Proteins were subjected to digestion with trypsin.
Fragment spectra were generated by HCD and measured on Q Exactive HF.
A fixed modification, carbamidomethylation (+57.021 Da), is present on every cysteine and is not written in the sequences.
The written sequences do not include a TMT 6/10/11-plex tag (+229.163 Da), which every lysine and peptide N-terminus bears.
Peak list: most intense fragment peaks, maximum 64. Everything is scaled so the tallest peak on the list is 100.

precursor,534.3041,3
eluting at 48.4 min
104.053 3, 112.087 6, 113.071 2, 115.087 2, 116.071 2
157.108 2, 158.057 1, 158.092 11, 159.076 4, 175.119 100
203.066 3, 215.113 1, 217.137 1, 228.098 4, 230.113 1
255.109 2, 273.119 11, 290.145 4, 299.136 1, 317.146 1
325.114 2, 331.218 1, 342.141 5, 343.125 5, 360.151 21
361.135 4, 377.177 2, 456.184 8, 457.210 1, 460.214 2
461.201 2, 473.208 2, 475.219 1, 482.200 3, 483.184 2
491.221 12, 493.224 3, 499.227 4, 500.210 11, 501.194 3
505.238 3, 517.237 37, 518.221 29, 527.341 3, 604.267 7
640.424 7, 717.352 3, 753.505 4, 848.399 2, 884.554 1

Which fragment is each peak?
  175.119 y1 +R
  290.145 y2 +D
  604.267 y5 +GQE
  717.352 y6 +L
  848.399 y7 +M
  331.218 b1 +T
  527.341 b3 +PV
  640.424 b4 +L
  753.505 b5 +L
  884.554 b6 +M
  157.108 y1-H2O
  158.092 y1-NH3
  273.119 y2-NH3
  104.053 Imm-M
  112.087 Imm-R-NH3

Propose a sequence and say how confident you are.
#1 TPVLLMLGQEDR | 99%

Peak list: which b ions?
b1, b3, b4, b5 and b6.

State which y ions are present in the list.
y1, y2, y5, y6 and y7.

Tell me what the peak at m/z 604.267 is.
mz=604.267; ion=y5; description=the last 5 residues (GQEDR), charge 1+